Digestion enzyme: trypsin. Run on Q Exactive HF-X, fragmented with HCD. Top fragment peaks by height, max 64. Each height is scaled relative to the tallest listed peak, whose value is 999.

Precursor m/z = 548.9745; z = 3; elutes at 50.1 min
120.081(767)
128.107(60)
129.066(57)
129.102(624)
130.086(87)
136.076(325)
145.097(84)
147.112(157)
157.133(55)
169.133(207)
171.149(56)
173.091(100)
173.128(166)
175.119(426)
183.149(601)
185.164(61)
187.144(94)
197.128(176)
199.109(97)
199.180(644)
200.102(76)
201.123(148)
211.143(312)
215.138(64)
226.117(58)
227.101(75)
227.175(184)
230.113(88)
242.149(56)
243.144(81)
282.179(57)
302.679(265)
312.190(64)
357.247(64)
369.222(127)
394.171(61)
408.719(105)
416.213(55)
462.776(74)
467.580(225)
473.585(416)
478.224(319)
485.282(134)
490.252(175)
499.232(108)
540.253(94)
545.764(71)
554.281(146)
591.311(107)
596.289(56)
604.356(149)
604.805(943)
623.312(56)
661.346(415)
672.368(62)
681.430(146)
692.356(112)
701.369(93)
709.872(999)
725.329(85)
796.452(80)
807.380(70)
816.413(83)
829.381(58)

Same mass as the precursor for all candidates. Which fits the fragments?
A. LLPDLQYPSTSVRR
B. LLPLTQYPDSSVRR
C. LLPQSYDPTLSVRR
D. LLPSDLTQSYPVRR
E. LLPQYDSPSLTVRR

Option B: LLPLTQYPDSSVRR.

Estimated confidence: very strong, 99%
Interpreted peaks:
- y_1, 175.119
- y_5, 604.356
- y_5(2+), 302.679
- y_7(2+), 408.719
- y_8(2+), 490.252
- y_9(2+), 554.281
- y_10(2+), 604.805
- y_11(2+), 661.346
- y_12(2+), 709.872
- y_12(3+), 473.585
- b_2, 227.175
- y_6-H2O, 701.369
- y_9-NH3(2+), 545.764
- y_10-NH3(2+), 596.289
- a_2, 199.180
- internal LP-CO, 183.149
- internal LT-CO, 187.144
- internal LT-H2O, 197.128
- internal LP, 211.143
- internal LT, 215.138
- internal TQ, 230.113
- internal PLT, 312.190
- imm(Y), 136.076